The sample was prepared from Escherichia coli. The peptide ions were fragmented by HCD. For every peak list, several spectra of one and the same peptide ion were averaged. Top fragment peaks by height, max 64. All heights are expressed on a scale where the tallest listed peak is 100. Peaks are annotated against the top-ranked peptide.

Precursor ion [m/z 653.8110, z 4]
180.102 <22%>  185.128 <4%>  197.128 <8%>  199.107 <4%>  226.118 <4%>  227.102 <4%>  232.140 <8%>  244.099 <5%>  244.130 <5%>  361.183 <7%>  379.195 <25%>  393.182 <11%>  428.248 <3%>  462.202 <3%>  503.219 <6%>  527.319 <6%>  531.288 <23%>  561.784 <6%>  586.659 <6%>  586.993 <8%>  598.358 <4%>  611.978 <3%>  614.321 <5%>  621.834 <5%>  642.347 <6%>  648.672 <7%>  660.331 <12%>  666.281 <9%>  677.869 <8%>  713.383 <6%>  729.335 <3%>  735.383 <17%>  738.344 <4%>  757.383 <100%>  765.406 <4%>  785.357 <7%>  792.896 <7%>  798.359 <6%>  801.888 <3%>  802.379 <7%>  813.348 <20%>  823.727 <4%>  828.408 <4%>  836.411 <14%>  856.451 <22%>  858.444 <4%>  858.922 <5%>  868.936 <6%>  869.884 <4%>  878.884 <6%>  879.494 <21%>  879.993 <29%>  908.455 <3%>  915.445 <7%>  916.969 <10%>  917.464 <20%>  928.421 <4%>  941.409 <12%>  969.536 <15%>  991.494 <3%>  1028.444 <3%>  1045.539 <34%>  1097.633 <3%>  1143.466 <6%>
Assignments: y2 +GR = 232.14, y3 +E = 361.18, y5 +GI = 531.29, y6 +E = 660.33, y7 +P = 757.38, y7^2+ = 379.20, y8 +V = 856.45, y9 +L = 969.54, y10 +K = 1097.63, y12^2+ +AD = 642.35, y13^2+ +A = 677.87, y14^2+ +N(deam) = 735.38, y15^2+ +D = 792.90, y16^2+ +S = 836.41, b5 = 503.22, b6 +Y = 666.28, b7 +F = 813.35, b8 +Q = 941.41, b9 +S = 1028.44, b10 +D = 1143.47, b16^2+ = 878.88, b17^2+ +V = 928.42, b8-18^2+ = 462.20, b16-18^2+ = 869.88, a7 = 785.36, int. VP = 197.13, int. PE-28 = 199.11, int. PE = 227.10, int. DK = 244.13, int. ADKL = 428.25
Proposed peptides:
  GSSDRYFQSDN(deam)AADKLVPEGIEGR, 0.99
Modifications: deamidation on N11 | Formula: C110H170N32O42 | Share of listed intensity explained: 57% | From protein: Inosine-5'-monophosphate dehydrogenase (guaB, P0ADG7) | Position in protein: 397-420 | Species: Escherichia coli